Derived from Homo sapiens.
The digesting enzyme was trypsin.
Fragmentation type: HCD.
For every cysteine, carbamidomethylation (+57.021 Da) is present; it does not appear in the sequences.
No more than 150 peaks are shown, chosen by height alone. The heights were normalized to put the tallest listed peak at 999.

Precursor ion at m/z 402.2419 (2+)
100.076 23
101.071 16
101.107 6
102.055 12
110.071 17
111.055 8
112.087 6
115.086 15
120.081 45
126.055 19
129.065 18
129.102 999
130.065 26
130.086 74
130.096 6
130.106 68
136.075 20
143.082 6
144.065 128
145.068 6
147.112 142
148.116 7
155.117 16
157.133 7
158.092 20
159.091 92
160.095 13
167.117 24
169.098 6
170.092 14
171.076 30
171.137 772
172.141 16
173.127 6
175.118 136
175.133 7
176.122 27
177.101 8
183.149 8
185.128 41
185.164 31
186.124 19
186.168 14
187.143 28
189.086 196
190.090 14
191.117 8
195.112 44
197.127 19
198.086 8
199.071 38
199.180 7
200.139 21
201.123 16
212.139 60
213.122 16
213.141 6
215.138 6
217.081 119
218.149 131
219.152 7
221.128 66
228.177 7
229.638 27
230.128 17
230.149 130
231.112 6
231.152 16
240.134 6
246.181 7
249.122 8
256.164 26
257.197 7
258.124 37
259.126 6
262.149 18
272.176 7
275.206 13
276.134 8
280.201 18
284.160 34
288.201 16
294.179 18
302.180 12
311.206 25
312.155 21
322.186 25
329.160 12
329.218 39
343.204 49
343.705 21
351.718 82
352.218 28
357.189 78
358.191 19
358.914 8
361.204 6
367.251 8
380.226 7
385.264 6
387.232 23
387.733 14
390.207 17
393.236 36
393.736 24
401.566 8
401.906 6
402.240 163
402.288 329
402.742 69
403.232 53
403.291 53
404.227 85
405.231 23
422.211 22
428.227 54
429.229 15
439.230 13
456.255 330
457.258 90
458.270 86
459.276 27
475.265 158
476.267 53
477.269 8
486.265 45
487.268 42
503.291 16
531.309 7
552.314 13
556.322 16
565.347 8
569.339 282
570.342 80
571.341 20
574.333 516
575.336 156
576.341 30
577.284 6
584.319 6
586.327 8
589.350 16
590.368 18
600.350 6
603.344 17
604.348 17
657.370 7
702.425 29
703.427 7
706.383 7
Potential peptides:
1) TKVAWAK, near certain, 99%
Modified residues: none
Calculated mass: 802.4701 Da
Cleavages seen: 6 of 6
Neutral mass: 802.469 Da
Residues the ladder does not order: none
Fragment annotation:
y(1)-H2O	129.102
y(5)	574.333
parent++	402.240
y(4)	475.265
y(5) 13C	575.336
y(1)	147.112
y(2)	218.149
b(2)	230.149
imm(W)	159.091
y(4)-H2O	457.258
y(3)	404.227
y(6)++	351.718
int(VAW)	357.189
y(1)-NH3	130.086
parent++ 13C	402.742
b(2)-H2O	212.139
int(VAWA)	428.227
y(4) 13C	476.267
y(6)-NH3++	343.204
b(3)	329.218
parent-H2O++	393.236
y(5) 13C2	576.341
y(6)	702.425
y(6)++ 13C	352.218
b(3)-H2O	311.206
parent-H2O++ 13C	393.736
y(3) 13C	405.231
y(2)-H2O	200.139
y(6)-NH3++ 13C	343.705
int(VAW) 13C	358.191
b(2) 13C	231.152
y(2)-NH3	201.123
b(2)-NH3	213.122
int(VAWA) 13C	429.229
imm(W) 13C	160.095
int(AWA)	329.160
y(4) 13C2	477.269
b(5)	586.327
y(2) 13C	219.152
y(1) 13C	148.116
y(6) 13C	703.427
b(6)	657.370
imm(K)	101.107
b(2)-H2O 13C	213.141